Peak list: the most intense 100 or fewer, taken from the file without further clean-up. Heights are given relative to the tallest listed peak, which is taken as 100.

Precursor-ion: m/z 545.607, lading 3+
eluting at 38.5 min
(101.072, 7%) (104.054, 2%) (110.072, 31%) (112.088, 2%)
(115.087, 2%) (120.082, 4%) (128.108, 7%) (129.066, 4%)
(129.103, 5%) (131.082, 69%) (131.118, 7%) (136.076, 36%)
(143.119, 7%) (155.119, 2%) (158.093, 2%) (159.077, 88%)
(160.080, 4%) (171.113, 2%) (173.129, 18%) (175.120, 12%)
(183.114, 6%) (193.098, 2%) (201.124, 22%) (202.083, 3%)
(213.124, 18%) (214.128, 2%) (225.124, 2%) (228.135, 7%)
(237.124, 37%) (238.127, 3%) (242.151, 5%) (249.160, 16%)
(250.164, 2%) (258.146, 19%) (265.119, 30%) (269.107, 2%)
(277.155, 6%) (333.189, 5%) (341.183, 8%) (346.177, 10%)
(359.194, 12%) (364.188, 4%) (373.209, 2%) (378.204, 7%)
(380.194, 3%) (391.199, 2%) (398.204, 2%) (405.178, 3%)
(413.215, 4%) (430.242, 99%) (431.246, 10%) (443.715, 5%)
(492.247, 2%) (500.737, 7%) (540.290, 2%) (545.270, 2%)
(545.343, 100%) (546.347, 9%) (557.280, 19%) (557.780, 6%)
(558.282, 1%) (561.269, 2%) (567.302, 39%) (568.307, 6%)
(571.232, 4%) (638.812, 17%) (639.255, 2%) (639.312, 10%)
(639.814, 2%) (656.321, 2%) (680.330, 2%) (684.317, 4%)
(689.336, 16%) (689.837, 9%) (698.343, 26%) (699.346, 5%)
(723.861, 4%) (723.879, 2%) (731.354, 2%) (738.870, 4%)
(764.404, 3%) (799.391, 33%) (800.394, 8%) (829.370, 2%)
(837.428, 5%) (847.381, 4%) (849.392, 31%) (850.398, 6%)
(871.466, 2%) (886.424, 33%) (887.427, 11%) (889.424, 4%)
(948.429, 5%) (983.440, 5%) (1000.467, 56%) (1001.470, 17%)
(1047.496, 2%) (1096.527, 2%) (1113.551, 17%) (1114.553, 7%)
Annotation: imm M = 104.05, imm H = 110.07, imm R-NH3 = 112.09, a2 = 131.08, imm Y = 136.08, internal AV-CO = 143.12, y1-NH3 = 158.09, b2 = 159.08, b2+i = 160.08, internal AV = 171.11, internal VT-CO = 173.13, y1 = 175.12, internal VT-H2O = 183.11, internal VT = 201.12, internal NS = 202.08, internal LN = 228.14, internal TY-CO = 237.12, internal TY-CO+i = 238.13, internal YL-CO = 249.16, internal YL-CO+i = 250.16, b3 = 258.15, internal TY = 265.12, internal MH = 269.11, internal YL = 277.16, y3 = 333.19, b4-H2O = 341.18, internal VTY-H2O = 346.18, b4 = 359.19, internal VTY = 364.19, internal TYL = 378.20, internal YLN = 391.20, y4-NH3 = 413.22, y4 = 430.24, y4+i = 431.25, y8²⁺ = 443.72, internal TYLN = 492.25, y9²⁺ = 500.74, y10²⁺ = 557.28, y10²⁺+i = 557.78, y10²⁺+2i = 558.28, y5 = 567.30, y5+i = 568.31, y11²⁺ = 638.81, y11²⁺+i = 639.31, y11²⁺+2i = 639.81, b13²⁺ = 680.33, y12²⁺ = 689.34, y12²⁺+i = 689.84, y6 = 698.34, y6+i = 699.35, y13²⁺ = 738.87, y7 = 799.39, y7+i = 800.39, y8 = 886.42, y8+i = 887.43, y9-NH3 = 983.44, y9 = 1000.47, y9+i = 1001.47, y10-NH3 = 1096.53, y10 = 1113.55, y10+i = 1114.55
Putative IDs:
1. SAVTYLNSTMHPGTR [99%]
Monoisotopic mass: 1633.7882 Da
Taxon: Homo sapiens
Order taken from the database: S1-A2

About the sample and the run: The biological source of the sample is Homo sapiens. Recorded for this sample: strain: U2OS; material: cells; method: Q Exactive HF; fraction: F3. The digesting enzyme was trypsin. Precursor fragmentation: HCD.